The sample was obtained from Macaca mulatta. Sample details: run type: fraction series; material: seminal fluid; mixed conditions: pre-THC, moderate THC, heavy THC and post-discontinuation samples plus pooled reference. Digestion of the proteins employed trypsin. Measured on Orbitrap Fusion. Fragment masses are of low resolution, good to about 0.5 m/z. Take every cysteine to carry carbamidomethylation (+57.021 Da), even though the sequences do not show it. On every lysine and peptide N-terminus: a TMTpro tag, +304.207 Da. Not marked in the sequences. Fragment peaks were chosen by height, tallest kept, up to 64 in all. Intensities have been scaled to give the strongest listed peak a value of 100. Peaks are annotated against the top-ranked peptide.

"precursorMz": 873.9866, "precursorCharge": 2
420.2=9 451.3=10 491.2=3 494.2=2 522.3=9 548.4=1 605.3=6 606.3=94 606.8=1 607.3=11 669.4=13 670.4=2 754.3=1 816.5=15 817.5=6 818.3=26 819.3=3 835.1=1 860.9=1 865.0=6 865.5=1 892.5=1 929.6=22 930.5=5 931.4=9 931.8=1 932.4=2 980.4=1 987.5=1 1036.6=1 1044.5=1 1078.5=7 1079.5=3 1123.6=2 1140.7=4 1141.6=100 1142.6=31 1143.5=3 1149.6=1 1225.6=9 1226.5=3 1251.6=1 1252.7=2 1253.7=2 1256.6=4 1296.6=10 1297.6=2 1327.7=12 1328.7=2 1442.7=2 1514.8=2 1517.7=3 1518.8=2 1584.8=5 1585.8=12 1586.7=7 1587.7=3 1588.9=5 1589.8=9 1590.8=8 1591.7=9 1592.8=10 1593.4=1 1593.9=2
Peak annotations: 420.2 = b1, 451.3 = y1, 491.2 = b2, 522.3 = y2, 606.3 = b3, 669.4 = y3, 670.4 = y3 isotope, 816.5 = y4, 817.5 = y4 isotope, 818.3 = b5, 819.3 = b5 isotope, 865.0 = parent-H2O²⁺, 929.6 = y5, 930.5 = y5 isotope, 931.4 = b6, 1078.5 = b7, 1079.5 = b7 isotope, 1123.6 = y7-H2O, 1141.6 = y7, 1142.6 = y7 isotope, 1225.6 = b8, 1226.5 = b8 isotope, 1256.6 = y8, 1296.6 = b9, 1297.6 = b9 isotope, 1327.7 = y9, 1328.7 = y9 isotope
Interpretation: DADPDIFFAK (prob. 0.99)
PTMs: only the fixed ones
Formula: C69[13C]14H125N13[15N]4O23
Monoisotopic mass: 1745.9485 Da
Precursor mass error: +5.8 ppm
Share of listed intensity explained: 76%
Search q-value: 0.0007
Precursor neutral mass: 1745.959 Da
Order taken from the database: P4-D5